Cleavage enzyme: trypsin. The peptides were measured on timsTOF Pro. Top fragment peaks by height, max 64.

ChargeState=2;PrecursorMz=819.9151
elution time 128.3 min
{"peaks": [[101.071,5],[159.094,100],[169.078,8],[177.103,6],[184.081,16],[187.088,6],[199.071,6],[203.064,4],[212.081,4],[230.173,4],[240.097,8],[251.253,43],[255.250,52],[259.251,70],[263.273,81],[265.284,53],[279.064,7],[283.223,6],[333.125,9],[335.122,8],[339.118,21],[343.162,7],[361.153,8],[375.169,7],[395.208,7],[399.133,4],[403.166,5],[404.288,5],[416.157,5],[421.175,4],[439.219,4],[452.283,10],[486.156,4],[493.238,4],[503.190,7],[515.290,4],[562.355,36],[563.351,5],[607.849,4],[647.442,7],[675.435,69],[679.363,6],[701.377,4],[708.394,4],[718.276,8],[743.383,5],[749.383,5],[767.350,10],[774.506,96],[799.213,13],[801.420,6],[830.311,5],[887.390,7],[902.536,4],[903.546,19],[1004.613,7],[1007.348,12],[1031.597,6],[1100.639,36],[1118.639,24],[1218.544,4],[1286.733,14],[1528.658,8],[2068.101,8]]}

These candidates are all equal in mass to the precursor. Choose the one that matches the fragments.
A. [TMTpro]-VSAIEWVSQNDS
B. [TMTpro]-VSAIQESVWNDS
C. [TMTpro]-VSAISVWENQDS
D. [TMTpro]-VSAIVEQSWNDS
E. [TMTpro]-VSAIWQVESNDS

D, namely [TMTpro]-VSAIVEQSWNDS.

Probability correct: 99%
Fragment matches:
y3	335.12
b1	404.29
b3	562.36
b4	675.44
b5	774.51
b6	903.55
b7	1031.60
b8	1118.64
y2-H2O	203.06
y4-H2O	503.19
y6-H2O	718.28
y11-NH3	1218.54
b8-H2O	1100.64
a4	647.44
internal-WND	416.16
imm(Q)	101.07
imm(W)	159.09